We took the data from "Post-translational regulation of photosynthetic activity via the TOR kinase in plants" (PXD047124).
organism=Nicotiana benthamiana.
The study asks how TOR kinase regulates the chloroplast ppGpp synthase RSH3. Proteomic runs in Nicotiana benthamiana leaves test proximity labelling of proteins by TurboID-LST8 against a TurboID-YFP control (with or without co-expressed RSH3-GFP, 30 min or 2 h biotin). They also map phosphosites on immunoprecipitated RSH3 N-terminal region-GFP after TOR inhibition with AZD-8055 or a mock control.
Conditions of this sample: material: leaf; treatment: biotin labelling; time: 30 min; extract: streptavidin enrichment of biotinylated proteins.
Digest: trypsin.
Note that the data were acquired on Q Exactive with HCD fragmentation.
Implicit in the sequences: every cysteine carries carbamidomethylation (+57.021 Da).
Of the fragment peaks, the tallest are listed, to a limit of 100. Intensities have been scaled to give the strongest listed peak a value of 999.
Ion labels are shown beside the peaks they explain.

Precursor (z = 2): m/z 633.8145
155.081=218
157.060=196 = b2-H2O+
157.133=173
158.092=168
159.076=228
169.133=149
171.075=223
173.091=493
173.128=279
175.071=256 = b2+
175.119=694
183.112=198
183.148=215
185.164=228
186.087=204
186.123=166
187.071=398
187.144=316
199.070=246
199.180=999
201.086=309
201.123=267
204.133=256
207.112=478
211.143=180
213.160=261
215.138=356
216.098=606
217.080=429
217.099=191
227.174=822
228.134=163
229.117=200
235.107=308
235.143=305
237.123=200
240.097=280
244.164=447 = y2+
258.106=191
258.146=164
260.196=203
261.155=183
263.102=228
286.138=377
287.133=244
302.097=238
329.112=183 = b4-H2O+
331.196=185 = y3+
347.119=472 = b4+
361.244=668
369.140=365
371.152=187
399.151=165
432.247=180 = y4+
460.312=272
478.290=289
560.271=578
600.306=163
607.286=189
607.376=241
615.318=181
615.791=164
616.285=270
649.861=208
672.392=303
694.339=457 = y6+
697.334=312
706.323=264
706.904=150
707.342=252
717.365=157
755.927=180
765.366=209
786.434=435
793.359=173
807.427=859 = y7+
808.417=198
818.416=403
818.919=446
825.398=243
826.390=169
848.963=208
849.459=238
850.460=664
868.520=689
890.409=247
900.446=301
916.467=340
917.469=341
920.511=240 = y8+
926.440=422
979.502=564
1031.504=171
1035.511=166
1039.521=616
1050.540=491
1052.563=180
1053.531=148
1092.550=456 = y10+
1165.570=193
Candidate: SSGDILFDTSPK
Certainty: good
Modified residues: none | Chemical formula: C55H87N13O21 | Calculated mass: 1265.6139 Da | Intensity explained: 13% | Cleavages seen: 7 of 11